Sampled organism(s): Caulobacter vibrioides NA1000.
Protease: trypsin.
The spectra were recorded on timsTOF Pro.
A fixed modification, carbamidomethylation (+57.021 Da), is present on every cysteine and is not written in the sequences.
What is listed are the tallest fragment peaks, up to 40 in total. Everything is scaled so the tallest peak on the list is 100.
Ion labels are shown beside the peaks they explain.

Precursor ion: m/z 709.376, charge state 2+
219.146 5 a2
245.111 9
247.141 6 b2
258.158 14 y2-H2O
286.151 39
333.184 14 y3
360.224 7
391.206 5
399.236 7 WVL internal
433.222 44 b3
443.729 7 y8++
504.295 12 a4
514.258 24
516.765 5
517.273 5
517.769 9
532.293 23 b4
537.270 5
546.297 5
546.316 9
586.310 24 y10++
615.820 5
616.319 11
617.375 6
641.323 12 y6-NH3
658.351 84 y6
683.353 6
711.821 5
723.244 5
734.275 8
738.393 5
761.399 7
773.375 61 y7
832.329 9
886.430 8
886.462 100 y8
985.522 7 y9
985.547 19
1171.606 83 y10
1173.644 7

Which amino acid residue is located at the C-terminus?
That is arginine (R).

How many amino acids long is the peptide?
The peptide has 12 residues.

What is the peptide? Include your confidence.
#1 FVWVLDPIDGTR 0.99

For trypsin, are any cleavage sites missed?
No, none.

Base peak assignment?
m/z 886.462 is labelled y8, which refers to the last 8 residues (LDPIDGTR), charge 1+.

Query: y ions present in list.
y3, y6, y7, y8, y9 and y10.